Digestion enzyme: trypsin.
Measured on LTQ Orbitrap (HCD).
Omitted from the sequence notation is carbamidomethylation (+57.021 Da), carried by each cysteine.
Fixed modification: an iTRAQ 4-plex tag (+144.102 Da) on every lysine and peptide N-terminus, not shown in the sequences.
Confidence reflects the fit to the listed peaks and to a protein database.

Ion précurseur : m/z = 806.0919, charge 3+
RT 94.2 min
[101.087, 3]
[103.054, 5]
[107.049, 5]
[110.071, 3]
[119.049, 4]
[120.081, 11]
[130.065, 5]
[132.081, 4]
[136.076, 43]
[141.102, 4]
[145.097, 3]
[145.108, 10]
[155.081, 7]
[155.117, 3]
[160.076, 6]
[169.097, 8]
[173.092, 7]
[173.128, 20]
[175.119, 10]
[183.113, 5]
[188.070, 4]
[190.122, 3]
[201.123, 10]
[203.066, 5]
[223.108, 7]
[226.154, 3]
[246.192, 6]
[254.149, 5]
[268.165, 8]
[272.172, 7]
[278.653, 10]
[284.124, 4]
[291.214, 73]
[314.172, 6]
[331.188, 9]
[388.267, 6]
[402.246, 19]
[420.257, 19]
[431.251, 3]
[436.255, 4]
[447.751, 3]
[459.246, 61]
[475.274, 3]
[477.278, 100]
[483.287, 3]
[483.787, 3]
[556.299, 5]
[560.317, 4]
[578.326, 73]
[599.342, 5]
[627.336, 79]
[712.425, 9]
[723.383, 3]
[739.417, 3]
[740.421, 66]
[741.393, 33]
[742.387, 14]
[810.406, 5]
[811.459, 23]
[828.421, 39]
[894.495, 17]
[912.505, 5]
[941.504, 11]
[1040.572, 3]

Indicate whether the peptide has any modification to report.
None to report.

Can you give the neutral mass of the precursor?
Computed: 2415.254 Da. Method: (m/z − 1.00728) × 3.

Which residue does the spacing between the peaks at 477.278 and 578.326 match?
Gap 101.048: threonine (T), residue mass 101.048.

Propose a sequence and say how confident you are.
WQPAIATVDSYVISYTGEK
Conf.: 0.99

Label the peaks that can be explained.
immonium Y = 136.076, int(PA-CO) = 141.102, int(AT-CO) = 145.097, whole tag = 145.108, int(AT-H2O) = 155.081, int(PA) = 169.097, int(AT) = 173.092, int(TV-CO) = 173.128, int(TV-H2O) = 183.113, int(TV) = 201.123, int(DS) = 203.066, y1 = 291.214, b1 = 331.188, y2-H2O = 402.246, y2 = 420.257, a2 = 431.251, b2 = 459.246, y3 = 477.278, b3 = 556.299, y4-H2O = 560.317, y4 = 578.326, a4 = 599.342, b4 = 627.336, a5 = 712.425, b5 = 740.421, y5 = 741.393, y6-H2O = 810.406, b6 = 811.459, y6 = 828.421, b7-H2O = 894.495, b7 = 912.505, y7 = 941.504, y8 = 1040.572

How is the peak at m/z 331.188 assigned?
m/z 331.188 represents b1, namely the first residue (W), charge 1+.

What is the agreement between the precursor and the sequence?
Computed m/z 806.0928, giving -1.1 ppm error.